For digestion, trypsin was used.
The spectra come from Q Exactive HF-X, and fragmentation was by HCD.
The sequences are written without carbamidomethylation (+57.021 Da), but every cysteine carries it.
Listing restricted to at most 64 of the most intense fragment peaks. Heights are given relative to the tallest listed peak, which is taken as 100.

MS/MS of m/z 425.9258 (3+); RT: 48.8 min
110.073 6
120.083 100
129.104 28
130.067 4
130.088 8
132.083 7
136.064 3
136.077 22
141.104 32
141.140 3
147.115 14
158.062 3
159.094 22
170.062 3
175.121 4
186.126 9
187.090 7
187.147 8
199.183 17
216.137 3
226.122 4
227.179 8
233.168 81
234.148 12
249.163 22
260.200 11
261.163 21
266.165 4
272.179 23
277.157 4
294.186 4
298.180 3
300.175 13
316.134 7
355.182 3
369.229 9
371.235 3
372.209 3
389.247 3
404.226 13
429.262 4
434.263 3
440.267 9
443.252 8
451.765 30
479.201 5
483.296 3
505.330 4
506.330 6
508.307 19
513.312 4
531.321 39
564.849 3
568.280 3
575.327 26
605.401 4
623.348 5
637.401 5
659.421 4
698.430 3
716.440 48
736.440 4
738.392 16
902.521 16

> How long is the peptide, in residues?
Length: 11 residues.

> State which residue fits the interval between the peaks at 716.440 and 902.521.
The observed gap, 186.081, agrees with the residue mass of tryptophan (W), 186.079.

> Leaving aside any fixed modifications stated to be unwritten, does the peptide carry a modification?
No, none.

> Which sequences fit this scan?
FILWGKPSISK (confidence 0.99)

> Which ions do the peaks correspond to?
| m/z | ion |
|---|---|
| 147.115 | y1+ |
| 234.148 | y2+ |
| 434.263 | y4+ |
| 531.321 | y5+ |
| 266.165 | y5++ |
| 659.421 | y6+ |
| 716.440 | y7+ |
| 902.521 | y8+ |
| 451.765 | y8++ |
| 508.307 | y9++ |
| 564.849 | y10++ |
| 261.163 | b2+ |
| 129.104 | y1-H2O+ |
| 130.088 | y1-NH3+ |
| 216.137 | y2-H2O+ |
| 513.312 | y5-H2O+ |
| 698.430 | y7-H2O+ |
| 443.252 | y8-NH3++ |
| 233.168 | a2+ |
| 186.126 | internal GK |
| 199.183 | internal IL-CO |
| 227.179 | internal IL |
| 272.179 | internal LW-CO |
| 298.180 | internal PSI |
| 300.175 | internal LW |
| 372.209 | internal WGK |
| 120.083 | immonium F |
| 159.094 | immonium W |